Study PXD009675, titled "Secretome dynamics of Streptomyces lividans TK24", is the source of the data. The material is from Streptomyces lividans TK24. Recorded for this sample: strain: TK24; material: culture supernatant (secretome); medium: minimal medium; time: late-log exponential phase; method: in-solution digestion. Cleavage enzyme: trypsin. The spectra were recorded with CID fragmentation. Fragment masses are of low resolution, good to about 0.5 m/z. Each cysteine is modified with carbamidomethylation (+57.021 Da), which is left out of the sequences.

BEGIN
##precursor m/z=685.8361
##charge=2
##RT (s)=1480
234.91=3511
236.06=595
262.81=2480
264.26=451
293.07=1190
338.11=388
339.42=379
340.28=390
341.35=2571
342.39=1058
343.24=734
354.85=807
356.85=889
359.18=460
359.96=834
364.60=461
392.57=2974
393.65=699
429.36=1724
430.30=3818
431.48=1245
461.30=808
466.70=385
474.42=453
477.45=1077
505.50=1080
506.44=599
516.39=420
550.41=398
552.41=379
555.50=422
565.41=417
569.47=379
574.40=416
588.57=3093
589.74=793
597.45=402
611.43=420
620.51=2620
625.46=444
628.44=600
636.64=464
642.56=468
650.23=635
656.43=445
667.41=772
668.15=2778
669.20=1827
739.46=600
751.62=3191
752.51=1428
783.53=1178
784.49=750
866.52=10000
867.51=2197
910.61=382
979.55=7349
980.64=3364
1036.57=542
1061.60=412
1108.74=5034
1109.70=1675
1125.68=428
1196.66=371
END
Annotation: 866.52 (y7+), 979.55 (y8+), 1108.74 (y9+), 980.64 (y8+ iso1), 751.62 (y6+), 588.57 (y5+), 392.57 (b3+), 620.51 (b5+), 341.35 (y3-H2O+), 867.51 (y7+ iso1), 1109.70 (y9+ iso1), 752.51 (y6+ iso1), 783.53 (b6+), 505.50 (b4+), 477.45 (a4+), 589.74 (y5+ iso1), 784.49 (b6+ iso1), 393.65 (b3+ iso1), 636.64 (y10++), 474.42 (y4+), 1196.66 (b10+)
Hits:
  VYEIDYNDALR	0.99
Modified residues: none | Chemical formula: C61H91N15O21 | Theoretical neutral mass: 1369.6514 Da | Precursor mass error: +4.6 ppm | Matched intensity: 58% | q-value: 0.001 | From protein: Lipoprotein (SLIV_35570, A0ABM5RC99) | Protein's organism: Streptomyces lividans